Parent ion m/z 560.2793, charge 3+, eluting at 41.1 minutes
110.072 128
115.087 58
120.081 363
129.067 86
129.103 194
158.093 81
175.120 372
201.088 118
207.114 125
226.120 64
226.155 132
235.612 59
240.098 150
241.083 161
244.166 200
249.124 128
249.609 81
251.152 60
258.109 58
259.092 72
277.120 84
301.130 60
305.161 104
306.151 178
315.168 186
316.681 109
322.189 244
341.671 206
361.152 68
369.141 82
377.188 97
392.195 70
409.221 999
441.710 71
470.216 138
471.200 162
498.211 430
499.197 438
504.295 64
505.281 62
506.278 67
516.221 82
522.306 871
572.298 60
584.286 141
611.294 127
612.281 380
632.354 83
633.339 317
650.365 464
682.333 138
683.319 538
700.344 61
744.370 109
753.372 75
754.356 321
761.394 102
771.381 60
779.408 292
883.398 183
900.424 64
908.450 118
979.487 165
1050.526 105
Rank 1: QSYHLAAEEQLSFR (confident)
Modifications: none
Elemental formula: C74H111N21O24
Calculated mass: 1677.8111 Da
Intensity explained: 82%
Backbone bonds with an ion: 10 of 13
Organism: Homo sapiens
Peak identities:
immonium H 110.072
immonium F 120.081
y1-NH3 158.093
y1 175.120
int AE 201.088
int EQ-H2O 240.098
int EE-H2O 241.083
b4-H2O++ 249.609
int HL 251.152
int EQ 258.109
int EE 259.092
int YH 301.130
y2-NH3 305.161
b5-H2O++ 306.151
y5-H2O++ 316.681
y2 322.189
b6-H2O++ 341.671
b3-H2O 361.152
b7-H2O++ 377.188
y3-NH3 392.195
y3 409.221
b8-H2O++ 441.710
b4-H2O 498.211
b4-NH3 499.197
y4-H2O 504.295
y4-NH3 505.281
b4 516.221
y4 522.306
b5-H2O 611.294
b5-NH3 612.281
y5-H2O 632.354
y5-NH3 633.339
y5 650.365
b6-H2O 682.333
b6-NH3 683.319
b6 700.344
b7-H2O 753.372
b7-NH3 754.356
y6-H2O 761.394
b7 771.381
y6 779.408
b8-NH3 883.398
b8 900.424
y7 908.450
y8 979.487
y9 1050.526

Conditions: This sample is of Homo sapiens origin. Tandem mass spectra were obtained by HCD.